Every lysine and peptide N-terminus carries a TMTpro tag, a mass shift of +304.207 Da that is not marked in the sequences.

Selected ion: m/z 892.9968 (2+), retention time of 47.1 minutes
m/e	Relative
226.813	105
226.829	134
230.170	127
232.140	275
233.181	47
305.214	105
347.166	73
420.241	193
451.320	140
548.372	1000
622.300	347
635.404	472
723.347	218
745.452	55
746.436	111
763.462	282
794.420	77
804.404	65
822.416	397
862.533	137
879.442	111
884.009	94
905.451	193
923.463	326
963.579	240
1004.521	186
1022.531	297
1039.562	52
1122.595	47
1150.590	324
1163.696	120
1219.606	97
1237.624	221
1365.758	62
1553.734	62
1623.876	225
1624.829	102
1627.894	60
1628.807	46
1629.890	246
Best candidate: DSDTVTVQSPK
Confidence in the match: almost certain
Modified residues: only the fixed ones | Molecular formula: C64[13C]14H131N15[15N]4O27 | Theoretical neutral mass: 1783.9813 Da | Mass error: -1.3 ppm | Matched intensity: 76% | Backbone bonds with an ion: 9 of 10 | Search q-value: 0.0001 | From protein: Transcription elongation factor GreA (greA, Q6ML22) | Residues: 139-149 | Organism: Bdellovibrio bacteriovorus | Neutral mass: 1783.979 Da | Order not shown by the fragments: S2-D3
Labelled peaks: {"548.372": "y(2)+", "635.404": "y(3)+", "822.416": "b(5)+", "622.300": "b(3)+", "923.463": "b(6)+", "1150.590": "b(8)+", "1022.531": "b(7)+", "763.462": "y(4)+", "963.579": "y(6)+", "1237.624": "b(9)+", "723.347": "b(4)+", "420.241": "b(1)+", "905.451": "b(6)-H2O+", "1004.521": "b(7)-H2O+", "451.320": "y(1)+", "862.533": "y(5)+", "1163.696": "y(8)+", "746.436": "y(4)-NH3+", "305.214": "intact tag", "1219.606": "b(9)-H2O+", "794.420": "a(5)+", "804.404": "b(5)-H2O+", "1365.758": "y(10)+", "745.452": "y(4)-H2O+", "1122.595": "a(8)+"}

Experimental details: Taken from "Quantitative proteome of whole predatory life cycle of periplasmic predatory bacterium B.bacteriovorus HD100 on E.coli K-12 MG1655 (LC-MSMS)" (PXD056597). In terms of species, the sample is from Bdellovibrio bacteriovorus HD100. Digestion of the proteins employed trypsin. MS instrument: Orbitrap Fusion Lumos.